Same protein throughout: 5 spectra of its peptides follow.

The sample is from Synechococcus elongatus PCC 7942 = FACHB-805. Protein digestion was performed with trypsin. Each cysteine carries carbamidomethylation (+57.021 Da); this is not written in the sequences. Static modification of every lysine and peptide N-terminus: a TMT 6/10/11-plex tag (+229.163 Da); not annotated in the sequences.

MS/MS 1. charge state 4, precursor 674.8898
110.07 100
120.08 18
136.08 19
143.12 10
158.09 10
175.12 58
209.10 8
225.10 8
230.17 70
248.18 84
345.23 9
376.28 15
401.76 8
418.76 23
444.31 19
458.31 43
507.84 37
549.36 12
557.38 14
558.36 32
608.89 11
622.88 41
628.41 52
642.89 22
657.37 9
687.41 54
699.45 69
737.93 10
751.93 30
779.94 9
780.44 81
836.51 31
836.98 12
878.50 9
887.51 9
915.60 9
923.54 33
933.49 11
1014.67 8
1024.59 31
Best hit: KASGIVTEEEGLTSHAAVIGLR
How sure: 0.99
Peak labels:
- Imm-H, 110.07
- y1-NH3, 158.09
- y1, 175.12
- int(HA), 209.10
- int(SH), 225.10
- cleaved tag, 230.17
- y3, 345.23
- b4++, 401.76
- y8++, 418.76
- y4, 458.31
- b6++, 507.84
- b7-H2O++, 549.36
- y5, 557.38
- b7++, 558.36
- b8++, 622.88
- y6, 628.41
- b9++, 687.41
- y7, 699.45
- b10++, 751.93
- b11++, 780.44
- y8, 836.51
- b12++, 836.98
- b13-H2O++, 878.50
- b13++, 887.51
- b5, 915.60
- y9, 923.54
- b6, 1014.67
- y10, 1024.59

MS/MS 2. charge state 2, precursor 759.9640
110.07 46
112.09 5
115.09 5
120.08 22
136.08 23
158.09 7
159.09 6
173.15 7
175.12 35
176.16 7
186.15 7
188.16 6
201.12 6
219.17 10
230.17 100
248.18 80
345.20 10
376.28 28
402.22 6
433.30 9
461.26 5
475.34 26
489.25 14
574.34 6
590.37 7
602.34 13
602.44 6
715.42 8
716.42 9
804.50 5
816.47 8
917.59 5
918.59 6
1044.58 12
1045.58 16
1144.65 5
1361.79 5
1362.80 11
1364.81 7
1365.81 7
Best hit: DGSILTLDVK
How sure: 0.99
Peak labels:
- cleaved tag, 230.17
- b1, 345.20
- y1, 376.28
- b2, 402.22
- a3, 461.26
- y2, 475.34
- b3, 489.25
- a4, 574.34
- y3, 590.37
- b4, 602.34
- b5, 715.42
- y5, 804.50
- b6, 816.47
- y6, 917.59
- y6 M+1, 918.59
- b8, 1044.58

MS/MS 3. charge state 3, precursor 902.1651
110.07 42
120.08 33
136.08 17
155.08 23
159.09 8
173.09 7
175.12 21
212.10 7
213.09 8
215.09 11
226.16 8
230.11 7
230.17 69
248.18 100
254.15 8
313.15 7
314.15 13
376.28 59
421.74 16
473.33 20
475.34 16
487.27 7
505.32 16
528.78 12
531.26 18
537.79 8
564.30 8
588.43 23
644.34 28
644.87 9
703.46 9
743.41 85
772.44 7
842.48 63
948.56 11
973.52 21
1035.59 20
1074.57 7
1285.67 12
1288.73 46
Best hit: EGDLVVMTAGTLPGVSGSTDLVK
How sure: 0.99
Peak labels:
- int(PG), 155.08
- int(TA), 173.09
- int(TAG-H2O), 212.10
- int(TAG), 230.11
- cleaved tag, 230.17
- int(PGV), 254.15
- y1, 376.28
- y2, 475.34
- b3, 531.26
- y3, 588.43
- b4, 644.34
- y11++, 644.87
- y4, 703.46
- b5, 743.41
- b6, 842.48
- y7, 948.56
- b7, 973.52
- y8, 1035.59
- b8, 1074.57
- b11-H2O, 1285.67
- y11, 1288.73

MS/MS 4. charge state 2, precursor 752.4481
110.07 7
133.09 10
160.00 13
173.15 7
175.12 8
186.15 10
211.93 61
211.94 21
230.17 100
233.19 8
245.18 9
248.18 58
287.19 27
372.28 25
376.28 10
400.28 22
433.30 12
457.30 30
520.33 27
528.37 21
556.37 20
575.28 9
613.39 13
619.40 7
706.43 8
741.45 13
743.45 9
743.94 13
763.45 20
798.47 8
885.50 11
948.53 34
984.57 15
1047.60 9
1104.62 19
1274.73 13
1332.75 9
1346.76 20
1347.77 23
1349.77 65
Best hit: GIGVGQGSVSGK
How sure: 0.99
Peak labels:
- cleaved tag, 230.17
- b1, 287.19
- a2, 372.28
- y1, 376.28
- b2, 400.28
- y2, 433.30
- b3, 457.30
- y3, 520.33
- a4, 528.37
- b4, 556.37
- b5, 613.39
- y4, 619.40
- y5, 706.43
- b6, 741.45
- prec-H2O++, 743.45
- prec-NH3++, 743.94
- y6, 763.45
- b7, 798.47
- b8, 885.50
- y8, 948.53
- b9, 984.57
- y9, 1047.60
- y10, 1104.62

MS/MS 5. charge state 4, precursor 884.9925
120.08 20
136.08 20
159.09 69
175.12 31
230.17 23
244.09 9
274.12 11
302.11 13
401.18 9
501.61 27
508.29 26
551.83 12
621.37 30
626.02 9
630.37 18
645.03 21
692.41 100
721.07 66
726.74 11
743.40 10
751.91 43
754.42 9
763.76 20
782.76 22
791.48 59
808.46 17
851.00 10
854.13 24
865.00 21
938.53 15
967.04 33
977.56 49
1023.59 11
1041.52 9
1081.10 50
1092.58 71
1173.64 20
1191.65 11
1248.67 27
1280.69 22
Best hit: ALTDKDREDLIFGLDQGVDWVALSFVR
How sure: 0.90
Peak labels:
- Imm-F, 120.08
- Imm-W, 159.09
- y1, 175.12
- cleaved tag, 230.17
- int(DQ), 244.09
- int(DW-CO), 274.12
- int(DW), 302.11
- int(VDW), 401.18
- b9+++, 501.61
- y4, 508.29
- b6++, 551.83
- y5, 621.37
- b12+++, 626.02
- b4, 630.37
- b13+++, 645.03
- y6, 692.41
- b15+++, 721.07
- b9-NH3++, 743.40
- b9++, 751.91
- b16+++, 763.76
- b17+++, 782.76
- y7, 791.48
- b10++, 808.46
- b19+++, 854.13
- b11++, 865.00
- b12++, 938.53
- b13++, 967.04
- y8, 977.56
- b14++, 1023.59
- b15++, 1081.10
- y9, 1092.58
- b17++, 1173.64
- y10, 1191.65
- y11, 1248.67
- b19++, 1280.69

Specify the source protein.
Pyruvate kinase (Synpcc7942_0098, Q31S39).

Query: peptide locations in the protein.
ALTDKDREDLIFGLDQGVDWVALSFVR (175-201), EGDLVVMTAGTLPGVSGSTDLVK (448-470), GIGVGQGSVSGK (481-492), KASGIVTEEEGLTSHAAVIGLR (526-547), DGSILTLDVK (565-574).

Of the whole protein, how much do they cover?
94 of 594 residues (16%).